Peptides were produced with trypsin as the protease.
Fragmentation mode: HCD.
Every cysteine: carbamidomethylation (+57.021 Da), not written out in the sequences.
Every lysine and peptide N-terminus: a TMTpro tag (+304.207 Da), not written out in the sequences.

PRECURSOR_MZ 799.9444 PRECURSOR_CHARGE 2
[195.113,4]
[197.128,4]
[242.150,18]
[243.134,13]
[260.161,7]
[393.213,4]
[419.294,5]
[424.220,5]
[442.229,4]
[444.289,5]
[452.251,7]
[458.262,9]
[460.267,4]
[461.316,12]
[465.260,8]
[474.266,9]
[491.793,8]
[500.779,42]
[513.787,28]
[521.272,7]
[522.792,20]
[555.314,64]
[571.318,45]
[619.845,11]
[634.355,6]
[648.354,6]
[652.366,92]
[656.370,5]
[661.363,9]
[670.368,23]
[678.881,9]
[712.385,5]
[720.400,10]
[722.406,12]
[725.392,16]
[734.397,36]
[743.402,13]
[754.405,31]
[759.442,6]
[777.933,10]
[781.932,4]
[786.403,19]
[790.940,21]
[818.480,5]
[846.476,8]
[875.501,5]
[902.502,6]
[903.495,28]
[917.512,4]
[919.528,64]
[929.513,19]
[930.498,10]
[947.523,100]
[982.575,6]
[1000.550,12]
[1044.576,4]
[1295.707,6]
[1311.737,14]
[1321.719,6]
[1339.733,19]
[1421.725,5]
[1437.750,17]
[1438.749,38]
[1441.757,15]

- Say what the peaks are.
  y2 +QL at 260.161, y4 +PT at 458.262, y5 +P at 555.314, y6 +P at 652.366, b1 +R at 461.316, b4 +PSN at 759.442, b5 +S at 846.476, b6 +T at 947.523, b6++ at 474.266, b7 +P at 1044.576, b7++ at 522.792, b8++ +P at 571.318, b9++ +P at 619.845, b10 +T at 1339.733, b10++ at 670.368, b11++ +Q at 734.397, y2-H2O at 242.150, y2-NH3 at 243.134, y6-H2O at 634.355, b6-H2O at 929.513, b6-NH3 at 930.498, b6-H2O++ at 465.260, b7-H2O++ at 513.787, b10-H2O at 1321.719, b10-H2O++ at 661.363, b11-H2O++ at 725.392, a5 at 818.480, a6 at 919.528, a10 at 1311.737, precursor-H2O++ at 790.940, internal PP at 195.113, internal TPPP at 393.213, internal PPTQ at 424.220, internal PPPTQ at 521.272

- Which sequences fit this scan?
  RPSNSTPPPTQL, high, 99%

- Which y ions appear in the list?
  y2, y4, y5 and y6.